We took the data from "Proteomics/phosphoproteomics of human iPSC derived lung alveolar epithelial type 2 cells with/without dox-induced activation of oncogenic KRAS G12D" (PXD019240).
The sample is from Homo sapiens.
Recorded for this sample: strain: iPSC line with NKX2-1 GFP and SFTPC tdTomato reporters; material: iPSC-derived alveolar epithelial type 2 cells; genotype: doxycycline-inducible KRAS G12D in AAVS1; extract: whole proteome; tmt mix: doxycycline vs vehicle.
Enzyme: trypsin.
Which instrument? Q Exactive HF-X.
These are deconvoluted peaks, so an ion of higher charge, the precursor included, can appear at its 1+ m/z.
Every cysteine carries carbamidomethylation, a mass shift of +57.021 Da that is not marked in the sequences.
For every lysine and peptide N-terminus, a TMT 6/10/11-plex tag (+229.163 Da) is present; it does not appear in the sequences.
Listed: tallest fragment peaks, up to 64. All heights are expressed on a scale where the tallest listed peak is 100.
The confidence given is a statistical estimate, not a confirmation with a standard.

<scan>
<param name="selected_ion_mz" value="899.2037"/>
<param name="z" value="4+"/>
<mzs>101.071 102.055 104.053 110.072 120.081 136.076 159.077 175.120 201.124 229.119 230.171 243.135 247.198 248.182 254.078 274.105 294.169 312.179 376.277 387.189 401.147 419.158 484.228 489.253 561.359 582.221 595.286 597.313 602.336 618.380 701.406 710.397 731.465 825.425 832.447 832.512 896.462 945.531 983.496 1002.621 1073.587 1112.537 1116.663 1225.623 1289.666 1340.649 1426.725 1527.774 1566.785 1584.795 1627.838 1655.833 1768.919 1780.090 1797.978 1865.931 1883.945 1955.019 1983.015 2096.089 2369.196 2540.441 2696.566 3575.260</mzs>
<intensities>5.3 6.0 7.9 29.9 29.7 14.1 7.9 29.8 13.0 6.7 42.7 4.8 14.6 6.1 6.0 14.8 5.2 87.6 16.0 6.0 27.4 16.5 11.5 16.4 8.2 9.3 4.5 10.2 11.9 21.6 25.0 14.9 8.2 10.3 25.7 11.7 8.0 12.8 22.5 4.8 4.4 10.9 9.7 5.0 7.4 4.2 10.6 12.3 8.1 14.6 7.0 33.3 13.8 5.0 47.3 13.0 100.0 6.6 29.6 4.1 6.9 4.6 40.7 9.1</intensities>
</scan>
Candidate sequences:
1) SGDIVMIQSEHTGAIDVLSADLESADLLGDHR (99%)
Formula: C149[13C]4H250N41[15N]O55S; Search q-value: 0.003; Taxon: Homo sapiens; Precursor neutral mass: 3592.786 Da
Marked peaks: y1 (175.12), y2 (312.18), y4 (484.23), y5 (597.31), y6 (710.40), y7 (825.43), y8 (896.46), y9 (983.50), y10 (1112.54), y11 (1225.62), y12 (1340.65), b3 (489.25), b4 (602.34), b5 (701.41), b6 (832.45), b7 (945.53), b8 (1073.59), b10 (1289.67), b11 (1426.73), b12 (1527.77), b13 (1584.80), b14 (1655.83), b15 (1768.92), b16 (1883.95), b17 (1983.02), b18 (2096.09), b21 (2369.20), y2-H2O (294.17), b13-H2O (1566.79), b16-H2O (1865.93), a14 (1627.84), a17 (1955.02), int TG (159.08), int LS (201.12), int DI (229.12), int LE (243.14), int SAD (274.11), int LSAD (387.19), immonium Q (101.07), immonium E (102.06), immonium M (104.05), immonium H (110.07), intact tag (230.17)